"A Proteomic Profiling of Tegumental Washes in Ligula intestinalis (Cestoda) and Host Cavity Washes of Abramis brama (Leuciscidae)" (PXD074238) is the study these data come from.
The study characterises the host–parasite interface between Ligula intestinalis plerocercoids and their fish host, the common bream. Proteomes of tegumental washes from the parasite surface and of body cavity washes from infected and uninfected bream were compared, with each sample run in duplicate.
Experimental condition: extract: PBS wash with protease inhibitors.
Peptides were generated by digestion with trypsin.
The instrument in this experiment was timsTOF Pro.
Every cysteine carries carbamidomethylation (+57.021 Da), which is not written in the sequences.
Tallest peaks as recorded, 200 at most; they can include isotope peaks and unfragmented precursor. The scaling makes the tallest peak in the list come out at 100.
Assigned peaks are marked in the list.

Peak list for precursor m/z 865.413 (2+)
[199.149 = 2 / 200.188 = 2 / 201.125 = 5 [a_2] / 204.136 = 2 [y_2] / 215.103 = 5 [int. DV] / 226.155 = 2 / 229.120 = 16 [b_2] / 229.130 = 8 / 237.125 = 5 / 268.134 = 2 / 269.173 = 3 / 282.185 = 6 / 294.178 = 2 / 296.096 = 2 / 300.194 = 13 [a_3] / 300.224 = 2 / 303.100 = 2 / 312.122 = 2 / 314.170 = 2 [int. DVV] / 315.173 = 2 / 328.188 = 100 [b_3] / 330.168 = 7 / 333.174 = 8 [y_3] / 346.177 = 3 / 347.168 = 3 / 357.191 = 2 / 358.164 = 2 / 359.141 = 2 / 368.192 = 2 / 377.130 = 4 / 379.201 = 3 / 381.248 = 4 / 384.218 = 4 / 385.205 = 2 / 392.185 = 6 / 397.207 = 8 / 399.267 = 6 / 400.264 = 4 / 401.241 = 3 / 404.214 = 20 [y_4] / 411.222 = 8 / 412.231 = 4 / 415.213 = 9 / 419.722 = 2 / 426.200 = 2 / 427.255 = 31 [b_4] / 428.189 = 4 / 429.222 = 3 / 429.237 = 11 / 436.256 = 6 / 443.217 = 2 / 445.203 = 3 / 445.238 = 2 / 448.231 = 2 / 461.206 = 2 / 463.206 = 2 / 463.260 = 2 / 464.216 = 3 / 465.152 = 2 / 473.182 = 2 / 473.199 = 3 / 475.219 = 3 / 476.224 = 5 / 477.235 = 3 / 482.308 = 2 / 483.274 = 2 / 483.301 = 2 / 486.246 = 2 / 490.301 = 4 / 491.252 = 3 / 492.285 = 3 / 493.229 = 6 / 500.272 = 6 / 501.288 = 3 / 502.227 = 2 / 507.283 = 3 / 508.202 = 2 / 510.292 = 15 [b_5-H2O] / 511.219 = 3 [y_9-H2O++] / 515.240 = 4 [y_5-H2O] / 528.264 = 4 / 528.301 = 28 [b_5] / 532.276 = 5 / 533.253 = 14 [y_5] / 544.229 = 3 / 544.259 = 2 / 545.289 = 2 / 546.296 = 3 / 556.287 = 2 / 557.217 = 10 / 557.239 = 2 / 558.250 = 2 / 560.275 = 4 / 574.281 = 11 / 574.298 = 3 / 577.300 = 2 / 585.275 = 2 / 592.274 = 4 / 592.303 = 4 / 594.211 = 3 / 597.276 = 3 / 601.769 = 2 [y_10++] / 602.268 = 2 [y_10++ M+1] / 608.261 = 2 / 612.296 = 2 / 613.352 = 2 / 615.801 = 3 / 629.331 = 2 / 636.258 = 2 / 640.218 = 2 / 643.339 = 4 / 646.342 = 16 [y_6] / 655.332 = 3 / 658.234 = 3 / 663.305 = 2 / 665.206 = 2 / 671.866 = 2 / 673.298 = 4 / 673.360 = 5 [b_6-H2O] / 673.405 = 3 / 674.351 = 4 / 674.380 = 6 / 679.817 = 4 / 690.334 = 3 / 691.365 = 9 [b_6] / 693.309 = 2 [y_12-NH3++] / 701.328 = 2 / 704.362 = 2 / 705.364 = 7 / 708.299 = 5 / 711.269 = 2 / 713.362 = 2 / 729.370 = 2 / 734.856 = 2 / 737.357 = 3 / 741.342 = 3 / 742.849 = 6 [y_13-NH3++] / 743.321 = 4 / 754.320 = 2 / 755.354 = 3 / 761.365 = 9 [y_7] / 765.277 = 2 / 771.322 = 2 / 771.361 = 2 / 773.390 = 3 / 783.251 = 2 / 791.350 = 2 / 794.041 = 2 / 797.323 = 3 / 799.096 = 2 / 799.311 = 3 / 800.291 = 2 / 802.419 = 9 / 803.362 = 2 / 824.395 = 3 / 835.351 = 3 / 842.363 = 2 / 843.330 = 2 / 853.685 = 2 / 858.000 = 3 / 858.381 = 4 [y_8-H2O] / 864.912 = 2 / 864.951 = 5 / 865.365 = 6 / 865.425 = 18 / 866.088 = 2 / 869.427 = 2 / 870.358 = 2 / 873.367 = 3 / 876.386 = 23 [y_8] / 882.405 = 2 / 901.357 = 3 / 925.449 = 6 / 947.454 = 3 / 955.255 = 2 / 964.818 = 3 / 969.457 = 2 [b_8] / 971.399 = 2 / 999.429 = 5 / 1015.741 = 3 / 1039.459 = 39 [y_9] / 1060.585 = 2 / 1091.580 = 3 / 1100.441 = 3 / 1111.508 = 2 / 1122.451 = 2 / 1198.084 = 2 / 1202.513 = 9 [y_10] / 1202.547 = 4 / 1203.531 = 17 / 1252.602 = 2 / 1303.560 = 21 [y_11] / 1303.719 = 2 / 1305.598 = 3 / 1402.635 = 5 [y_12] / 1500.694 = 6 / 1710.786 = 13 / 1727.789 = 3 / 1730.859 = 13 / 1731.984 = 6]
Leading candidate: LDVVTYYDDLEAEGK [0.99]
PTMs: none; Molecular formula: C77H116N16O29; Monoisotopic mass: 1728.8094 Da; Cleavages seen: 12 of 14; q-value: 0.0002; Neutral mass: 1728.811 Da; Residues the ladder does not order: L1-D2, G14-K15